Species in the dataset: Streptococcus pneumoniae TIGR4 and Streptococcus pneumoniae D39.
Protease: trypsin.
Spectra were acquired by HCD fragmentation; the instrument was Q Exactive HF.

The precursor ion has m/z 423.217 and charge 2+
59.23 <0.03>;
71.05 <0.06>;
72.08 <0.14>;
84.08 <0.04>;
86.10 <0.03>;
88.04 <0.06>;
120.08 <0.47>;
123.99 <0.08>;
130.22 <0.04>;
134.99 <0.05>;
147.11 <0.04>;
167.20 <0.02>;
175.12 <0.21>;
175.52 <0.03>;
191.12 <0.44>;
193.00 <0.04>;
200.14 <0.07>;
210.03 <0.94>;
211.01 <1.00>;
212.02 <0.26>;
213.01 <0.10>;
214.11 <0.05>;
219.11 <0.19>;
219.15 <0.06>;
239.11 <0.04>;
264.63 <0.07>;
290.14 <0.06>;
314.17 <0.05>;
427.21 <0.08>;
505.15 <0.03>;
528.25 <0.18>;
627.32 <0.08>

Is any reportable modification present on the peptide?
No modification to report.

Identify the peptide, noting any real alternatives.
  AFVTHDR, 0.99

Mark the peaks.
72.08: imm(V) | 88.04: imm(D) | 120.08: imm(F) | 175.12: y(1) | 191.12: a(2) | 219.11: b(2) | 264.63: y(4)++ | 290.14: y(2) | 314.17: y(5)++ | 427.21: y(3) | 528.25: y(4) | 627.32: y(5)

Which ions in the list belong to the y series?
y1, y2, y3, y4 and y5.

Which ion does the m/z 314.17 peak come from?
m/z 314.17 is labelled y(5)++, which refers to the last 5 residues (VTHDR), charge 2+.

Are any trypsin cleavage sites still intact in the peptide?
No, none.

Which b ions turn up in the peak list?
b2.